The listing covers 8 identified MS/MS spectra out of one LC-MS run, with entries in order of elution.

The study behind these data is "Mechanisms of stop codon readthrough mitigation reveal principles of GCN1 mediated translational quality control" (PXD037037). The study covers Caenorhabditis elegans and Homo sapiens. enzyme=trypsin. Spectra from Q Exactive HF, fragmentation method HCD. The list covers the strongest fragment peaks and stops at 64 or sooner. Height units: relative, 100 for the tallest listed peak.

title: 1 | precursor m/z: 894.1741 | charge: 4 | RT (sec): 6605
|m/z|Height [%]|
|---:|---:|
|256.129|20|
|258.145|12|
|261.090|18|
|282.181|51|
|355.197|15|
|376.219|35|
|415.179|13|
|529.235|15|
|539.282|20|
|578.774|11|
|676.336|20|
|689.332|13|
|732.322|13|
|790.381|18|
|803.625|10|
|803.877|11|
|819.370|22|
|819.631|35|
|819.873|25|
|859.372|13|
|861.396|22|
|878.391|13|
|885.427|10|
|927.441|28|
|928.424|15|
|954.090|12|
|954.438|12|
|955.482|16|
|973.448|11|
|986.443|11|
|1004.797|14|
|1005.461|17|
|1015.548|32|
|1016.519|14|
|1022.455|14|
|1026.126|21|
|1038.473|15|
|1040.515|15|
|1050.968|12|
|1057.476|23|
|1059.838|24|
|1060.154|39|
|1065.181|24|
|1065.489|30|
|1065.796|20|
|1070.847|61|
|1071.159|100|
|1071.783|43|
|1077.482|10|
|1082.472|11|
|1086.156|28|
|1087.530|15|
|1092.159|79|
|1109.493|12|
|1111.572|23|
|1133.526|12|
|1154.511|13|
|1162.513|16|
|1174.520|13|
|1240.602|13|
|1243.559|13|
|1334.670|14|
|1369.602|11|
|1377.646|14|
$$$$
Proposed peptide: LSVPTSEWQRGDVFTC[+57.0215]SVM[+15.9949]HEALHNHYTQK (90%)
Bond coverage: 14 of 29
Ion assignments: [(1092.159, "y27+++"), (282.181, "b3-H2O+"), (376.219, "y3+"), (927.441, "y7+"), (1111.572, "y9+"), (819.370, "y27++++"), (1026.126, "y25+++"), (539.282, "y4+"), (676.336, "y5+"), (790.381, "y6+"), (1040.515, "y8+"), (1377.646, "y11+"), (689.332, "y11++"), (1240.602, "y10+"), (415.179, "internal-PTSE"), (954.438, "y16-CH4SO++"), (1109.493, "y18++"), (258.145, "y2-NH3+"), (954.090, "y23+++"), (1050.968, "y17-H2O++"), (803.877, "y13-NH3++"), (986.443, "y16++")]

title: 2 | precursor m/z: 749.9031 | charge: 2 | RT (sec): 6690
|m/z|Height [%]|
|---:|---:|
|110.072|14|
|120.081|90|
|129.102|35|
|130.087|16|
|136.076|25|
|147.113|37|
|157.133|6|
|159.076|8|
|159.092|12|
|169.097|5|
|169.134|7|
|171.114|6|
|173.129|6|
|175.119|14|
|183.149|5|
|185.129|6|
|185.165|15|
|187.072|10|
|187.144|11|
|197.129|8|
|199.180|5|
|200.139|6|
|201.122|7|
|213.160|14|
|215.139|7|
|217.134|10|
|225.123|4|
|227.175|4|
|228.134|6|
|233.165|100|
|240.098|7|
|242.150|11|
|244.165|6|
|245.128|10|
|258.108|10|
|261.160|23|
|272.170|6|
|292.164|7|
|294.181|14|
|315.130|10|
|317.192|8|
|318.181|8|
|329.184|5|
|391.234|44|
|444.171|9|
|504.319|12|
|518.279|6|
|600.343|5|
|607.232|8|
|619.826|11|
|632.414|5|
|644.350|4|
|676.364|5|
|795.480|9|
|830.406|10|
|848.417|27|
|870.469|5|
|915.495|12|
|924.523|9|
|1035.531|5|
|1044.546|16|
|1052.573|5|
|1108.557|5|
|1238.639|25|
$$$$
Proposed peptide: FIGEQEYKLPFK (99%)
Bond coverage: 11 of 11
Ion assignments: [(233.165, "a2+"), (120.081, "imm F"), (391.234, "y3+"), (147.113, "y1+"), (129.102, "y1-H2O+"), (1238.639, "y10+"), (136.076, "imm Y"), (261.160, "b2+"), (130.087, "y1-NH3+"), (294.181, "y2+"), (504.319, "y4+"), (619.826, "y10++"), (315.130, "internal-GEQ"), (258.108, "internal-EQ"), (217.134, "internal-PF-CO"), (187.072, "internal-GE"), (245.128, "internal-PF"), (444.171, "internal-GEQE"), (795.480, "y6+"), (924.523, "y7+"), (318.181, "b3+"), (159.076, "internal-GE-CO"), (292.164, "internal-YK"), (240.098, "internal-EQ-H2O"), (171.114, "internal-IG"), (518.279, "y8-NH3++"), (1052.573, "y8+"), (676.364, "y11++"), (632.414, "y5+")]

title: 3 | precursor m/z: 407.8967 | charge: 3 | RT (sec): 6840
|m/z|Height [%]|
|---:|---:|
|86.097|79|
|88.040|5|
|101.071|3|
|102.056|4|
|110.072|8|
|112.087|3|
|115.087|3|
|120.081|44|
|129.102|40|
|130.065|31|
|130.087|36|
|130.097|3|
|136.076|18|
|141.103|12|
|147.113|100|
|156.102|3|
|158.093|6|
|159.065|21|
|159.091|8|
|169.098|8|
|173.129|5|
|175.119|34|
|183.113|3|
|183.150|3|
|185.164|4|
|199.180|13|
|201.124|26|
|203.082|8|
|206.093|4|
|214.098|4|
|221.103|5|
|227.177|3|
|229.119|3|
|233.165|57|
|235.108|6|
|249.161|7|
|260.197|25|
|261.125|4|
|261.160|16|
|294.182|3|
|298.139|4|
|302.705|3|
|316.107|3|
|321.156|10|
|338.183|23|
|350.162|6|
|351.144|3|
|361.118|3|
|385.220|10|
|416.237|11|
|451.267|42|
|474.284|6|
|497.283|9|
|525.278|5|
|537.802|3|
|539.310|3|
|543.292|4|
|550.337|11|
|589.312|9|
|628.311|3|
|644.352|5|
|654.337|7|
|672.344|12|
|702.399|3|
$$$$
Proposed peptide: DIRWTVLYR (99%)
Bond coverage: 6 of 8
Ion assignments: [(86.097, "imm L/I"), (451.267, "y3+"), (175.119, "y1+"), (201.124, "a2+"), (338.183, "y2+"), (136.076, "imm Y"), (672.344, "b5+"), (550.337, "y4+"), (321.156, "y2-NH3+"), (385.220, "b3+"), (497.283, "y7++"), (159.091, "imm W"), (654.337, "b5-H2O+"), (158.093, "y1-NH3+"), (644.352, "a5+"), (88.040, "a1+"), (112.087, "imm R-NH3"), (229.119, "b2+")]

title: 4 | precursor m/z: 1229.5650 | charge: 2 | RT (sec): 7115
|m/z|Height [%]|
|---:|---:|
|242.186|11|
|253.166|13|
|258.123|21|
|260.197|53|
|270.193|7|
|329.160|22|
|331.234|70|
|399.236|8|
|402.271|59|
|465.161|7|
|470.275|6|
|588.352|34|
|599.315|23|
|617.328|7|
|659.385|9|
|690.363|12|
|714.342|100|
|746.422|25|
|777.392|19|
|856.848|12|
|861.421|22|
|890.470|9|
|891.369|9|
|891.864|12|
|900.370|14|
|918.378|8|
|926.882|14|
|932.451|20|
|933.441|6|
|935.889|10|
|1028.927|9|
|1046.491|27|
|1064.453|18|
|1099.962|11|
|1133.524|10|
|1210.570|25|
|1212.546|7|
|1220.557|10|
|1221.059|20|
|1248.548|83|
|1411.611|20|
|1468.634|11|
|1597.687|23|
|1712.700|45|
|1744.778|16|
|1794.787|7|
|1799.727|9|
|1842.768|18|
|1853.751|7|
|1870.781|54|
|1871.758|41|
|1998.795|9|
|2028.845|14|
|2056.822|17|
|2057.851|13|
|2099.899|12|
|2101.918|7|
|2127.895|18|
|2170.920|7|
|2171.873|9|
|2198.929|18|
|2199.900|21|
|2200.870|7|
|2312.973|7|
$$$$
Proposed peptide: IREAEDFANSDYGEDSAWAALK (99%)
Bond coverage: 19 of 21
Ion assignments: [(714.342, "b6+"), (1248.548, "b11+"), (331.234, "y3+"), (402.271, "y4+"), (1870.781, "b17+"), (260.197, "y2+"), (1712.700, "b15+"), (588.352, "y5+"), (1046.491, "b9+"), (1210.570, "y11+"), (746.422, "y7+"), (1597.687, "b14+"), (599.315, "b5+"), (329.160, "internal-AWA"), (861.421, "b7+"), (258.123, "internal-AW"), (932.451, "b8+"), (1411.611, "b12+"), (1221.059, "precursor-NH3++"), (1064.453, "b19++"), (2198.929, "b20+"), (2127.895, "b19+"), (1842.768, "y17-NH3+"), (2056.822, "b18+"), (1744.778, "y16+"), (926.882, "b17-H2O++"), (900.370, "b16++"), (2028.845, "a18+"), (253.166, "b2-NH3+"), (891.864, "b16-NH3++"), (2099.899, "a19+"), (856.848, "b15++"), (1468.634, "b13+"), (242.186, "y2-H2O+"), (1099.962, "b20++"), (1220.557, "precursor-H2O++"), (935.889, "b17++"), (1133.524, "b10+"), (659.385, "y6+"), (1799.727, "b16+"), (2171.873, "y20-NH3+"), (891.369, "b16-H2O++"), (1028.927, "b18++"), (399.236, "b3+"), (1853.751, "b17-NH3+"), (270.193, "b2+"), (465.161, "internal-DYGE"), (2170.920, "y20-H2O+"), (470.275, "b4+")]

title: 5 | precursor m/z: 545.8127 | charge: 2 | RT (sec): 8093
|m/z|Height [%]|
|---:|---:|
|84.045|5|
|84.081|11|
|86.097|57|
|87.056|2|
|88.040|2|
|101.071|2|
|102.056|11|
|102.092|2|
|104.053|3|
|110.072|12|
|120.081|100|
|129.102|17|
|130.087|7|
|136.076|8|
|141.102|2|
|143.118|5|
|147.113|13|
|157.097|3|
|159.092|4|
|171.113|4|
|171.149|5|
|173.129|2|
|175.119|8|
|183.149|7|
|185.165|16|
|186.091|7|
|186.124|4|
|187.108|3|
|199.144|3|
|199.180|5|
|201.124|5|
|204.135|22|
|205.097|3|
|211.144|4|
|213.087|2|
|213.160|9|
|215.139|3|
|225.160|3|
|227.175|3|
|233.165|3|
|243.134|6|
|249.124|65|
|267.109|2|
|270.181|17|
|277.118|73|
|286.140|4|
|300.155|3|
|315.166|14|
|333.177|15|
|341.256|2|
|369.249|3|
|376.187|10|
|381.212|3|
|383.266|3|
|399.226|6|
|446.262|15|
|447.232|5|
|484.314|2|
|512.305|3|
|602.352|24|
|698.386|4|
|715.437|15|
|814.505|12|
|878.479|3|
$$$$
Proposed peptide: FEVLGVLEGK (99%)
Bond coverage: 7 of 9
Ion assignments: [(120.081, "imm F"), (277.118, "b2+"), (249.124, "a2+"), (86.097, "imm L/I"), (602.352, "y6+"), (204.135, "y2+"), (129.102, "y1-H2O+"), (270.181, "internal-VLG"), (185.165, "internal-VL-CO"), (446.262, "y4+"), (715.437, "y7+"), (333.177, "y3+"), (315.166, "y3-H2O+"), (147.113, "y1+"), (814.505, "y8+"), (102.056, "imm E"), (84.081, "imm K-NH3"), (376.187, "b3+"), (213.160, "internal-VL"), (130.087, "y1-NH3+"), (399.226, "internal-EVLG"), (243.134, "internal-LE"), (84.045, "imm E-H2O"), (143.118, "internal-LG-CO"), (186.124, "y2-H2O+"), (171.113, "internal-LG"), (187.108, "y2-NH3+"), (300.155, "internal-LEG"), (157.097, "internal-GV"), (369.249, "internal-VLGV"), (383.266, "internal-LGVL"), (215.139, "internal-LE-CO")]

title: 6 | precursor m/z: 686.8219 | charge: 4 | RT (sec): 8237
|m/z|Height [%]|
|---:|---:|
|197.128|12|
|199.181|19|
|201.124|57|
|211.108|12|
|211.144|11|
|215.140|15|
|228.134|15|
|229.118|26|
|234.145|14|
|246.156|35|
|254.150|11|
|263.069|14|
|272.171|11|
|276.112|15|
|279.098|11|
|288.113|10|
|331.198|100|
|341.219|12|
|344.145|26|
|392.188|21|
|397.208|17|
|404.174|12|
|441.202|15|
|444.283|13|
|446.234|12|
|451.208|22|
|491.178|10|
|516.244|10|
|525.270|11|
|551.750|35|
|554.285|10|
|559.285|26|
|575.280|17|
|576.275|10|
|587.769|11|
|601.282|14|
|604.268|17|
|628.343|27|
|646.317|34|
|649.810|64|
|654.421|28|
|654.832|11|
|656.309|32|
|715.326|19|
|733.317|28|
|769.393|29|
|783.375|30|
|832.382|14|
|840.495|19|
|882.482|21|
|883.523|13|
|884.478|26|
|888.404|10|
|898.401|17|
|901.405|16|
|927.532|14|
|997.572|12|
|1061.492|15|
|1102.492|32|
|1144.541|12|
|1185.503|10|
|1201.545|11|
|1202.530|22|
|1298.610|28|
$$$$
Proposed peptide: LNQEEMRDWIMPVGFDHAEAEAR (99%)
Bond coverage: 13 of 22
Ion assignments: [(649.810, "y12++"), (551.750, "y10++"), (246.156, "y2+"), (646.317, "y6+"), (1102.492, "y10+"), (783.375, "y7+"), (1298.610, "y12+"), (451.208, "b7++"), (1202.530, "b9+"), (392.188, "y7++"), (715.326, "y13++"), (575.280, "y5+"), (898.401, "y8+"), (901.405, "b7+"), (228.134, "b2+"), (601.282, "y11++"), (211.108, "b2-NH3+"), (446.234, "y4+"), (1201.545, "y11+"), (254.150, "internal-PVG"), (1185.503, "b9-NH3+"), (516.244, "internal-PVGFD")]
Likely co-fragmented peptide: DLDM[+15.9949]LLMQSYK, 2+, precursor 686.83. Ions: b2+ 229.118, b3+ 344.145, y3+ 397.208, b4+ 491.178, y4+ 525.270, b5+ 604.268, y5+ 656.309, y6+ 769.393, y9+ 1144.541

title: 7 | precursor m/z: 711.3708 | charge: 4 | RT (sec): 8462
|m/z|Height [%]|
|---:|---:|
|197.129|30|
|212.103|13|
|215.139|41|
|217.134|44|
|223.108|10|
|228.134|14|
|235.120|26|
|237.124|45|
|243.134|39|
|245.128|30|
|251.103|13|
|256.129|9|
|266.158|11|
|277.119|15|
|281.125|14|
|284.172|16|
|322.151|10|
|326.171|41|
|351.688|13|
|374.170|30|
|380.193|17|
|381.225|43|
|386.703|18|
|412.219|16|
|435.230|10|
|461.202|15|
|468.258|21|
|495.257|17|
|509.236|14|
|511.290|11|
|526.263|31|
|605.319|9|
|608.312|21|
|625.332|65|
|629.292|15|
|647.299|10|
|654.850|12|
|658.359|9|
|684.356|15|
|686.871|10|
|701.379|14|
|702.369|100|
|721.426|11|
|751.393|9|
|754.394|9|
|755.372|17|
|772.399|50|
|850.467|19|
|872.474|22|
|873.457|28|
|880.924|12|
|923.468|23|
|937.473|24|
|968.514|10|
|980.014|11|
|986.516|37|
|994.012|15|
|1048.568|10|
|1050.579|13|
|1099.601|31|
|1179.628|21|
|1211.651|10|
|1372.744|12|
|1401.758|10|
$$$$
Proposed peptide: NPSVQVFPVEPFESSVINGLPHSPHK (99%)
Bond coverage: 16 of 25
Ion assignments: [(702.369, "y6+"), (625.332, "b6+"), (772.399, "b7+"), (217.134, "internal-FP-CO"), (381.225, "y3+"), (326.171, "internal-PVE"), (986.516, "y9+"), (526.263, "b5+"), (1099.601, "y10+"), (374.170, "internal-EPF"), (197.129, "internal-PV"), (245.128, "internal-FP"), (873.457, "y16++"), (235.120, "internal-PH"), (872.474, "y8+"), (468.258, "y4+"), (755.372, "b7-NH3+"), (380.193, "b4-H2O+"), (284.172, "y2+"), (412.219, "internal-PSVQ"), (684.356, "y6-H2O+"), (277.119, "internal-FE"), (461.202, "internal-PFES"), (228.134, "internal-VQ"), (281.125, "b3-H2O+"), (509.236, "b5-NH3+"), (212.103, "b2+"), (351.688, "y6++"), (1372.744, "y13+"), (511.290, "internal-PSVQV"), (686.871, "y13++"), (968.514, "b9+"), (322.151, "internal-PHS"), (754.394, "b7-H2O+"), (605.319, "y5+"), (751.393, "y14++"), (658.359, "internal-PSVQVF")]

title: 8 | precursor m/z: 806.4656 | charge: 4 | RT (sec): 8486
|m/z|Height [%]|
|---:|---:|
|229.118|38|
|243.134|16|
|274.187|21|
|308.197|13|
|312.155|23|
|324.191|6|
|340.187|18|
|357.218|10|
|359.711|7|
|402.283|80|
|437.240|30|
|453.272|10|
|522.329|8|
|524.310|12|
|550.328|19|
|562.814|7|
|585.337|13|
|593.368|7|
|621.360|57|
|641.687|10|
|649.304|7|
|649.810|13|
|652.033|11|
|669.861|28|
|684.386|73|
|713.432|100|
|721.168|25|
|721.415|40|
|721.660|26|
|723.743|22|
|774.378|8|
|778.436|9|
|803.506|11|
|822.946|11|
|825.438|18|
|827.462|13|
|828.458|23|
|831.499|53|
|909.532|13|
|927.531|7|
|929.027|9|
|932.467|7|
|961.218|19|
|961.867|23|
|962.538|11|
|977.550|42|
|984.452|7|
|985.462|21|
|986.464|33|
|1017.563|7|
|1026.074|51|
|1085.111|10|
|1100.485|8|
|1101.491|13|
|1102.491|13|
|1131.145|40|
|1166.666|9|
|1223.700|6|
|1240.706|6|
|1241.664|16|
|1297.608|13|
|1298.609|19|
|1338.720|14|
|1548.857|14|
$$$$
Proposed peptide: EVLPPLELAPLPPVLPREPTHVDPVDVRK (90%)
Bond coverage: 13 of 28
Ion assignments: [(713.432, "y6+"), (402.283, "y3+"), (684.386, "y18+++"), (621.360, "internal-PPLELA"), (1026.074, "y18++"), (977.550, "y17++"), (1131.145, "y20++"), (721.415, "y26++++ iso1"), (229.118, "b2+"), (437.240, "internal-PPLE"), (721.660, "y26++++ iso2"), (721.168, "y26++++"), (312.155, "internal-VDP"), (828.458, "y7+"), (550.328, "internal-PPLEL"), (961.218, "y26+++"), (340.187, "internal-PLE"), (243.134, "internal-LE"), (308.197, "internal-LPP"), (524.310, "internal-PLELA"), (652.033, "y17+++"), (822.946, "y14++"), (357.218, "y6++"), (453.272, "internal-PLEL"), (778.436, "b7+"), (1166.666, "y21++"), (929.027, "y16++"), (927.531, "y8+"), (1017.563, "y18-NH3++"), (324.191, "b3-H2O+")]